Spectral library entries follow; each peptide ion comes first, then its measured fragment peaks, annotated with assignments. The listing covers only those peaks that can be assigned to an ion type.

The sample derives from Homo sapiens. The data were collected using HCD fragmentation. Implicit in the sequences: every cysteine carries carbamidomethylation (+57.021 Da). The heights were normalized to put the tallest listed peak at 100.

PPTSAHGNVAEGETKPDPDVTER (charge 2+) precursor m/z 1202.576
175.119 = 10.7 y1
383.192 = 1.5 b4
405.210 = 2.8 y3
426.235 = 1.4 a5
454.231 = 3.7 b5
504.278 = 18.4 y4
563.294 = 1.6 a6
591.290 = 9.6 b6
648.312 = 2.3 b7
699.333 = 1.2 y6-17
716.358 = 100.0 y6
762.355 = 3.4 b8
833.428 = 1.2 a9
861.422 = 6.1 b9
907.433 = 1.4 y17^2+
928.438 = 14.8 y8
932.462 = 2.5 b10
975.963 = 3.7 y18^2+
1055.000 = 1.4 y20^2+
1055.500 = 2.4 y20^2+ isotope
1056.535 = 2.5 y9
1061.503 = 7.1 b11
1096.524 = 1.7 y21-18^2+
1105.521 = 5.3 y21^2+
1154.052 = 6.4 y22^2+
1157.581 = 4.4 y10
1193.570 = 17.1 precursor-18^2+
1194.068 = 29.9 precursor-17^2+
1247.567 = 4.5 b13
1343.645 = 7.2 y12
1348.610 = 1.8 b14
1472.687 = 1.8 y13
1476.710 = 8.7 b15
1543.728 = 4.6 y14
1642.790 = 1.8 y15
1670.792 = 1.9 b17-18
1671.775 = 2.1 b17-17
1688.791 = 39.5 b17
1756.834 = 1.2 y16
1813.860 = 4.9 y17
1900.879 = 4.2 b19
1950.909 = 2.0 y18
2230.022 = 1.5 b22
Assignment confidence: 99%

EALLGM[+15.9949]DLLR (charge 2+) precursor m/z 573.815
157.134 = 8.7 internal AL-28
173.093 = 16.5 a2
175.120 = 12.1 y1
183.077 = 10.8 b2-18
185.130 = 6.6 internal AL
199.181 = 11.3 internal LL-28
201.088 = 43.0 b2
227.176 = 4.4 internal LL
286.178 = 4.8 a3
288.204 = 5.2 y2
296.162 = 10.9 b3-18
314.173 = 24.1 b3
385.235 = 2.6 y7-64^2+
401.289 = 11.1 y3
417.233 = 10.0 y7^2+
466.267 = 3.9 b5-18
473.777 = 3.0 y8^2+
516.317 = 9.7 y4
656.376 = 58.7 y6-64
663.352 = 12.6 y5
702.368 = 1.1 y6-18
720.375 = 100.0 y6
746.347 = 1.6 b7
769.461 = 31.0 y7-64
833.458 = 42.4 y7
882.540 = 7.2 y8-64
946.543 = 10.0 y8
Assignment confidence: 99%

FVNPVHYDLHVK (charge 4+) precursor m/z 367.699
110.072 = 15.3 imm H
120.081 = 100.0 imm F
129.102 = 7.6 y1-18
130.086 = 3.0 y1-17
136.076 = 2.6 imm Y
147.113 = 7.7 y1
169.133 = 2.5 internal PV-28
197.128 = 5.0 internal PV
209.139 = 2.0 internal VH-28
214.119 = 6.2 internal VN
219.149 = 38.8 a2
237.135 = 6.2 internal VH
246.181 = 6.1 y2
247.143 = 3.1 b2
248.665 = 2.2 y4^2+
251.151 = 2.1 internal LH
301.128 = 1.6 internal HY
334.187 = 3.1 internal PVH
361.185 = 1.5 b3
383.242 = 5.4 y3
416.157 = 2.4 internal HYD
456.242 = 4.8 y7^2+
496.324 = 9.5 y4
529.243 = 1.6 internal HYDL
554.299 = 5.7 y9^2+
611.341 = 2.0 y5
612.274 = 2.9 internal PVHYD
774.416 = 8.4 y6
911.471 = 2.6 y7
Assignment confidence: 99%

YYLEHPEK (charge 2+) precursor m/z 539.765
110.072 = 7.5 imm H
129.103 = 2.9 y1-18
130.087 = 3.4 y1-17
136.076 = 100.0 imm Y
147.113 = 5.8 y1
199.108 = 3.7 internal PE-28
227.103 = 8.0 internal PE
235.120 = 7.7 internal HP
243.134 = 1.3 internal LE
249.099 = 3.4 internal EH-18
249.160 = 3.9 internal YL-28
258.145 = 3.4 y2-18
267.109 = 4.5 internal EH
276.156 = 3.3 y2
277.155 = 1.8 internal YL
299.140 = 82.3 a2
327.135 = 15.1 b2
346.152 = 8.1 internal EHP-18
355.199 = 4.8 y3-18
362.183 = 5.1 internal LEH-18
364.162 = 2.3 internal EHP
373.209 = 43.5 y3
380.194 = 20.6 internal LEH
440.219 = 1.1 b3
458.232 = 2.0 y7^2+
492.258 = 16.8 y4-18
510.269 = 14.4 y4
543.258 = 6.8 internal YLEH
621.302 = 5.1 y5-18
639.311 = 10.6 y5
678.324 = 1.5 a5
706.321 = 1.9 b5
734.386 = 3.1 y6-18
752.396 = 46.9 y6
897.452 = 1.1 y7-18
915.459 = 15.2 y7
Assignment confidence: 99%

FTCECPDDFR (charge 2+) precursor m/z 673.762
112.087 = 2.3 imm R-17
120.081 = 73.7 imm F
133.043 = 43.9 imm C(cam)
158.093 = 2.1 y1-17
175.119 = 23.1 y1
221.128 = 31.7 a2
231.113 = 4.8 b2-18
244.074 = 5.1 internal TC-18
249.123 = 10.2 b2
262.085 = 23.9 internal TC
272.069 = 8.8 internal CE-18
290.079 = 33.1 internal CE
322.187 = 100.0 y2
391.143 = 16.6 b3-18
405.164 = 2.9 y6^2+
409.154 = 2.5 b3
437.212 = 19.4 y3
450.110 = 11.8 internal CEC
552.241 = 2.8 y4
632.258 = 2.8 y5-17
649.293 = 68.7 y5
809.323 = 53.7 y6
938.368 = 30.4 y7
1098.394 = 33.1 y8
1199.457 = 9.6 y9
Assignment confidence: 99%